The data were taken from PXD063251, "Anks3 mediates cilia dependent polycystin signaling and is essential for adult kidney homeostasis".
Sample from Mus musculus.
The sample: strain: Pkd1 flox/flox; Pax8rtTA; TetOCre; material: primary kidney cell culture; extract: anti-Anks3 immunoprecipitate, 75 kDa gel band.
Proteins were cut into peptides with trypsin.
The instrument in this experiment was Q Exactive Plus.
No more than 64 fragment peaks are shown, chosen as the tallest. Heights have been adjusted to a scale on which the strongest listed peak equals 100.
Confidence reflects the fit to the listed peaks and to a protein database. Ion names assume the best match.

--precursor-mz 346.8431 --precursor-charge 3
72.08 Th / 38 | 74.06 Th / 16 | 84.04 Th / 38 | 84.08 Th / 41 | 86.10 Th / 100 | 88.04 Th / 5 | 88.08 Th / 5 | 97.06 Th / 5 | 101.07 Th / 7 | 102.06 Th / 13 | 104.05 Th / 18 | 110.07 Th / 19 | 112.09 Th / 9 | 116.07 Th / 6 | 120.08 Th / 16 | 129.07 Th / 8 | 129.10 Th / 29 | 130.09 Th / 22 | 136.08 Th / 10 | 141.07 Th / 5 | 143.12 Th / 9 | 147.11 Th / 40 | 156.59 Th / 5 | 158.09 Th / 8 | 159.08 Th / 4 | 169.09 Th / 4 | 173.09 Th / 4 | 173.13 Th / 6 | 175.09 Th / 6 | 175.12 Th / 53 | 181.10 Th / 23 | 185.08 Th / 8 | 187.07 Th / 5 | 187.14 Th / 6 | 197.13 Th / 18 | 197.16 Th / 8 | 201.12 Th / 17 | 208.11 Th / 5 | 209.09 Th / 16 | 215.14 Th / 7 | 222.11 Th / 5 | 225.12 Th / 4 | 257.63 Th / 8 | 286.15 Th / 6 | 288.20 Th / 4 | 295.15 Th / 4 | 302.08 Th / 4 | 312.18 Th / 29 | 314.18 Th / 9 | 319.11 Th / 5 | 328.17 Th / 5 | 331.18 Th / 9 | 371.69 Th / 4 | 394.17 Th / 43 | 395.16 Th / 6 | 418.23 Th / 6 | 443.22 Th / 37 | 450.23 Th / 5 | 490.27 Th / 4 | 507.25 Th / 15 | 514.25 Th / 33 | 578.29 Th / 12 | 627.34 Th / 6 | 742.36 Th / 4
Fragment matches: 175.12 y1, 312.18 y2, 156.59 y2^2, 443.22 y3, 222.11 y3^2, 514.25 y4, 257.63 y4^2, 627.34 y5, 314.18 y5^2, 742.36 y6, 371.69 y6^2, 158.09 y1-17, 295.15 y2-17, 208.11 b2-18, 209.09 b2-17, 394.17 b4-18, 507.25 b5-18, 578.29 b6-18, 101.07 a1, 159.08 internal-AD-28, 187.07 internal-AD, 84.04 immonium Q-17, 86.10 immonium L/I, 88.04 immonium D, 104.05 immonium M, 110.07 immonium H, 112.09 immonium R-17
Sequence: QPADLAMHR 99%
Modifications: none; Calculated mass: 1037.5076 Da; Protein: Zinc finger protein 668 (Znf668, Q8K2R5); Protein positions: 319-327; Order not fixed by the main ion series: Q1-A3